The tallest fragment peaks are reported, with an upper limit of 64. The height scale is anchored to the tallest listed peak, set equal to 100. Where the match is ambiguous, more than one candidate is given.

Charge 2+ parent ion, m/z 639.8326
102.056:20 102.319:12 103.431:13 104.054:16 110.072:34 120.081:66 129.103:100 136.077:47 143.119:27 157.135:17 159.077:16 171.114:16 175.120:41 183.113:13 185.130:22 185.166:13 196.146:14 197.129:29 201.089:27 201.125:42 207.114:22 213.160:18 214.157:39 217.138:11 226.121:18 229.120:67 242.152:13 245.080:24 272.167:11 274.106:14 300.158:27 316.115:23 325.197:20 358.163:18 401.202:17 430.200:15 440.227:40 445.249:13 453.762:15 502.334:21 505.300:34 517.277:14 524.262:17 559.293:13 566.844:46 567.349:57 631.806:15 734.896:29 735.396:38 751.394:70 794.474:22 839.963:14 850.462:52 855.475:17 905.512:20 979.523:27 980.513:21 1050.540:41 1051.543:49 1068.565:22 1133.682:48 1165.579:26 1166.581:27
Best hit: LDAEVLNWYR
Confidence: 99%
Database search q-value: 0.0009
From protein: 3-oxoacyl-ACP synthase (C3Y92_01255, A0A4P6HRS7)
Residues: 40-49
Precursor neutral mass: 1277.651 Da
Stretches of unproven order: L6-N7, W8-Y9
Matched peaks:
y1	175.120
y3	524.262
y5	751.394
y6	850.462
y8	1050.540
y9	1165.579
b2	229.120
b3	300.158
a2	201.125
int DAE	316.115
E immonium	102.056
Y immonium	136.077
y8 M+1	1051.543
y9 M+1	1166.581

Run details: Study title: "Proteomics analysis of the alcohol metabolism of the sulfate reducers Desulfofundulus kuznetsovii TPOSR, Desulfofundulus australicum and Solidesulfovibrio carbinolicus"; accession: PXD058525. Sample conditions: material: cells; genotype: wild type; treatment: electron donor: methanol; dose: 20 mM; medium: sulfate basal medium with cobalt and vitamin B12; time: mid-exponential phase. The proteins were cleaved with trypsin. The instrument was Orbitrap Exploris 480, and the fragmentation method was HCD.